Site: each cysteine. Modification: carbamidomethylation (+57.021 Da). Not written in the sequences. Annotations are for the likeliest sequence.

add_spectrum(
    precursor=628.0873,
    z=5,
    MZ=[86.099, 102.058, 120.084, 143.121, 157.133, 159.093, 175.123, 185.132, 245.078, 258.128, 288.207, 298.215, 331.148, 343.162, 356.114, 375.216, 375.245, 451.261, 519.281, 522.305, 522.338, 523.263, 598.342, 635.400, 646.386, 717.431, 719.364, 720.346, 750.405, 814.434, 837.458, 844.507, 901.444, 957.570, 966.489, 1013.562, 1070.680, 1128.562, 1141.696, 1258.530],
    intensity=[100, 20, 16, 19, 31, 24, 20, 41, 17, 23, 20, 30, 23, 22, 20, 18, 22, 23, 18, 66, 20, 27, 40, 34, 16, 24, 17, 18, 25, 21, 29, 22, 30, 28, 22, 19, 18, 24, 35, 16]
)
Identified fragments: 86.099 -> immonium L/I, 120.084 -> immonium F, 157.133 -> a2, 175.123 -> y1, 185.132 -> b2, 288.207 -> y2, 375.245 -> y3, 519.281 -> y9(2+), 522.305 -> y4, 635.400 -> y5, 750.405 -> y6, 837.458 -> y7, 966.489 -> y8
Rank 1: ALVLDCHYPEDEVGQEDEAESDIFSIR
Certainty: uncertain
Neutral mass: 3135.400 Da

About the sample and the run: The sample derives from Homo sapiens. Protease: trypsin. Instrument = TripleTOF 5600.